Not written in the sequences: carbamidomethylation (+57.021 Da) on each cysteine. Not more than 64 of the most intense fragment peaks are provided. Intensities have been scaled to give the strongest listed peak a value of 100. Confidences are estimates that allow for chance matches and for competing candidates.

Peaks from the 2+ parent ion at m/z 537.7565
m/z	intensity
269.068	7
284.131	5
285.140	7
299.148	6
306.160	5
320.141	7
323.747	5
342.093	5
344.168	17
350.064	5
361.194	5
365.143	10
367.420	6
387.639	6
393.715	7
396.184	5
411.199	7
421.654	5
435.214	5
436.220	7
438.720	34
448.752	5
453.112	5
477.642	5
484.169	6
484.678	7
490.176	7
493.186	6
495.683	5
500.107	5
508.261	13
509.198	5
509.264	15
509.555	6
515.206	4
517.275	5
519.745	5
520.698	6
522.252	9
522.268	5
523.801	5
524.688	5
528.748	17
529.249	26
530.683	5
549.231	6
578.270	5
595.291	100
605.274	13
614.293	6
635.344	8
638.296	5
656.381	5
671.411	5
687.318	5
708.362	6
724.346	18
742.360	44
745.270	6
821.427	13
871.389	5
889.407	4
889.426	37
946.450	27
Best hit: QGFFSFWR, 99%
Formula: C54H67N13O11; Precursor error: -9.2 ppm; Explained intensity: 43%; Cleavages seen: 6 of 7; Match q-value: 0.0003; Order taken from the database: W7-R8
Peak assignments: [(361.19, "y2"), (508.26, "y3"), (595.29, "y4"), (742.36, "y5"), (889.43, "y6"), (946.45, "y7"), (344.17, "y2-NH3"), (578.27, "y4-NH3"), (724.35, "y5-H2O"), (528.75, "p-H2O^2")]

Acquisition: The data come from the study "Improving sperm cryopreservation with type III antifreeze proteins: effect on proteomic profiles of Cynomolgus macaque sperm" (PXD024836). Experimental condition: organism: Macaca fascicularis; material: sperm. The digesting enzyme was trypsin. The mass spectrometer used for acquisition was timsTOF Pro.